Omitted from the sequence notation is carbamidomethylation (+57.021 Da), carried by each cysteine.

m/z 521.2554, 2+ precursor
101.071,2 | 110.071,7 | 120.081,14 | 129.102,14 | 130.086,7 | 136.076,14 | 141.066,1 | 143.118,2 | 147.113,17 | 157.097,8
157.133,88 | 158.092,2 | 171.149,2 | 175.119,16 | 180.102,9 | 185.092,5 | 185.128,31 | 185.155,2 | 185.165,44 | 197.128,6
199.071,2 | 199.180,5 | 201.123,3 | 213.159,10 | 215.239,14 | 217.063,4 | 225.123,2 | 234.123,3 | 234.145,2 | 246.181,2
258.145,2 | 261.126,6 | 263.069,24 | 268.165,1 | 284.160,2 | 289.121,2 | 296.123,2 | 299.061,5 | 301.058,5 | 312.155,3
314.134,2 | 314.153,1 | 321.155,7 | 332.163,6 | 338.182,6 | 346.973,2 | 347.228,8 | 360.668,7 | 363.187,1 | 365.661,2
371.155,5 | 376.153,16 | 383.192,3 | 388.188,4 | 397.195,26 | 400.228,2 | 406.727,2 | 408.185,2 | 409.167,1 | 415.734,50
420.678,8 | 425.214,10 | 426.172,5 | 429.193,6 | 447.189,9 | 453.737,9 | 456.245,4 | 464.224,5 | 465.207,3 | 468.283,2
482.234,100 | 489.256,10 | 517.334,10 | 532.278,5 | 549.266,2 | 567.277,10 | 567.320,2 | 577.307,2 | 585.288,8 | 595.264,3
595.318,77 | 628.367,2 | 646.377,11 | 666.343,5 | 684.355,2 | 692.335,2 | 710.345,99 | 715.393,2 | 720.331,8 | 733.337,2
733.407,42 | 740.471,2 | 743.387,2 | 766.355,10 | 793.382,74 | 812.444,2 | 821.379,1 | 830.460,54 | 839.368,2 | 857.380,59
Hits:
#1 ALM[+15.9949]DLGSYR | confident, 99%
PTMs: oxidation on M3; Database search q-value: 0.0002; Neutral mass: 1040.496 Da; Order taken from the database: A1-L2
Annotation:
m/z 136.076: Imm-Y
m/z 157.133: a2
m/z 158.092: y1-17
m/z 175.119: y1
m/z 185.128: b2
m/z 258.145: internal LGS
m/z 261.126: internal LM[+15.9949]
m/z 263.069: internal M[+15.9949]D
m/z 268.165: b3-64
m/z 314.153: b3-18
m/z 321.155: y2-17
m/z 332.163: b3
m/z 338.182: y2
m/z 376.153: internal LM[+15.9949]D
m/z 383.192: b4-64
m/z 397.195: y7-64^2
m/z 408.185: y3-17
m/z 420.678: y7-17^2
m/z 425.214: y3
m/z 429.193: y7^2
m/z 447.189: b4
m/z 464.224: y4-18
m/z 465.207: y4-17
m/z 482.234: y4
m/z 489.256: p-64^2
m/z 577.307: y5-18
m/z 595.318: y5
m/z 692.335: y6-18
m/z 710.345: y6
m/z 793.382: y7-64
m/z 839.368: y7-18
m/z 857.380: y7

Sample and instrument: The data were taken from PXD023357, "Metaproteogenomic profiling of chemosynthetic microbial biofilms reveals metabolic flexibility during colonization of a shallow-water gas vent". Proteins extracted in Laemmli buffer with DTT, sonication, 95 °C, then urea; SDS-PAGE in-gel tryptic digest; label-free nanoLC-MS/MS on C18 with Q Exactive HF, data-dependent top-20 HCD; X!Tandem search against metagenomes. Sample details: organism: microbial mat metagenome (Epsilon- and Gammaproteobacteria); material: filamentous microbial biofilm; setting: shallow-water marine gas vent, about 3 m depth; extract: total protein, Laemmli buffer and urea, in-gel trypsin digest; method: label-free nanoLC-MS/MS, C18, Q Exactive HF, data-dependent acquisition. Digestion protease: trypsin.